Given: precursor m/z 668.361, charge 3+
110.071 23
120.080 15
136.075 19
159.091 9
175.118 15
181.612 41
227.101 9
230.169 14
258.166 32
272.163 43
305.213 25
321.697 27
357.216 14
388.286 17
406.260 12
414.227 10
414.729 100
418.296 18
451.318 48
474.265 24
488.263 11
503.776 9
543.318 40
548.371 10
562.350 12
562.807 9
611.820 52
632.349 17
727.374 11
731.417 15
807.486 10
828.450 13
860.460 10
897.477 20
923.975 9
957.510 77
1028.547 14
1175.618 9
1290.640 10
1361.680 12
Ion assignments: {"immonium H": 110.071, "immonium F": 120.080, "immonium W": 159.091, "y1+": 175.118, "internal PE": 227.101, "b2++": 272.163, "cleaved tag": 305.213, "b3++": 321.697, "b4++": 357.216, "b1+": 406.260, "b5++": 414.729, "b6++": 488.263, "b2+": 543.318, "y5+": 632.349, "y6+": 731.417, "b5+": 828.450, "y7+": 860.460, "y8+": 957.510, "y9+": 1028.547, "y10+": 1175.618, "y11+": 1290.640, "y12+": 1361.680}
Match: [TMTpro]-THVADFAPEVAWVTR [secure]
Chemical formula: C86[13C]7H140N22[15N]2O25; Cleavages seen: 11 of 14; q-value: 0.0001; Species: Homo sapiens; Order not shown by the fragments: A11-T14

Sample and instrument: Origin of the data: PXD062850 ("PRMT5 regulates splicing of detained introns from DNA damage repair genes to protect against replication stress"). Species sampled: Homo sapiens. Urea lysis, reduction and alkylation, chloroform-methanol precipitation, LysC/trypsin digestion, TMT labelling, basic pH reversed-phase fractionation (96 concatenated to 24, 12 analysed), LC-MS/MS on Orbitrap Eclipse. Experimental condition: material: Merkel cell carcinoma cells. Proteolysis: trypsin. Fragment spectra were generated by HCD and measured on Orbitrap Eclipse.